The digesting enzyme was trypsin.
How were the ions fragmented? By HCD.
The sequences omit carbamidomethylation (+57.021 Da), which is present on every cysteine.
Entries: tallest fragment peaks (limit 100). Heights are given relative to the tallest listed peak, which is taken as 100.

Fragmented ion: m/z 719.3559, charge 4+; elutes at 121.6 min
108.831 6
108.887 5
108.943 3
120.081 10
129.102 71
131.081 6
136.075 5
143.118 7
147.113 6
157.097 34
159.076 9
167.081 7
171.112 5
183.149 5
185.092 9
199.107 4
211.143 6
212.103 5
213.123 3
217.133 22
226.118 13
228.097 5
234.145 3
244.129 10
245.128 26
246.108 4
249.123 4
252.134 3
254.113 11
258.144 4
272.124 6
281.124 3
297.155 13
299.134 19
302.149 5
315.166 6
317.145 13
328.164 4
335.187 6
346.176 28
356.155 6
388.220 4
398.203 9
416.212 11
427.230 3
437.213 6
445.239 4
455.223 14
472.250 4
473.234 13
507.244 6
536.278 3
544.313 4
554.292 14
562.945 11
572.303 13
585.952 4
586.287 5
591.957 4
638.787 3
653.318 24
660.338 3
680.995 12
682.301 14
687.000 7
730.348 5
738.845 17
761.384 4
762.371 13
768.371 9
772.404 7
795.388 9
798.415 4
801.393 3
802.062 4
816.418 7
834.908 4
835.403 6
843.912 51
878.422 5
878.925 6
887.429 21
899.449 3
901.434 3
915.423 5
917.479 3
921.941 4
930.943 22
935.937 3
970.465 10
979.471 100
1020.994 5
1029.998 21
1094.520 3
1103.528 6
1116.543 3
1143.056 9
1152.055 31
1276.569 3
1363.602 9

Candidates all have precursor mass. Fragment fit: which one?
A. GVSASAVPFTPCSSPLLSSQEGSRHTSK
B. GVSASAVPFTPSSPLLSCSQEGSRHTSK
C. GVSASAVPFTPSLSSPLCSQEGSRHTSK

(B)

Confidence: confident, 99%
Peak annotations: 120.081 Imm-F, 129.102 a2, 131.081 SA-CO internal, 143.118 AV-CO internal, 147.113 y1, 157.097 b2, 159.076 SA internal, 167.081 PS-H2O internal, 171.112 AV internal, 183.149 PL-CO internal, 185.092 PS internal, 199.107 TP internal, 211.143 PL internal, 217.133 PF-CO internal, 226.118 b3-H2O, 228.097 SAS-H2O internal, 234.145 y2, 244.129 b3, 245.128 PF internal, 246.108 SAS internal, 249.123 FT internal, 254.113 PSS-H2O internal, 258.144 VSA internal, 272.124 PSS internal, 297.155 b4-H2O, 315.166 b4, 317.145 SASA internal, 328.164 PFT-H2O internal, 346.176 PFT internal, 445.239 a6, 455.223 b6-H2O, 472.250 y4, 473.234 b6, 554.292 b7-H2O, 562.945 y15+++, 572.303 b7, 591.957 y16+++, 638.787 y11++, 653.318 y18+++, 682.301 y12++, 687.000 y19+++, 738.845 y13++, 768.371 y21+++, 772.404 y7, 795.388 y14++, 798.415 b9-H2O, 801.393 y22+++, 816.418 b9, 834.908 y15-H2O++, 835.403 y15-NH3++, 843.912 y15++, 878.422 y16-H2O++, 878.925 y16-NH3++, 887.429 y16++, 917.479 b10, 921.941 y17-H2O++, 930.943 y17++, 970.465 y18-H2O++, 979.471 y18++, 1020.994 y19-H2O++, 1029.998 y19++, 1094.520 y20-H2O++, 1103.528 y20++, 1116.543 y10, 1143.056 y21-H2O++, 1152.055 y21++, 1276.569 y11, 1363.602 y12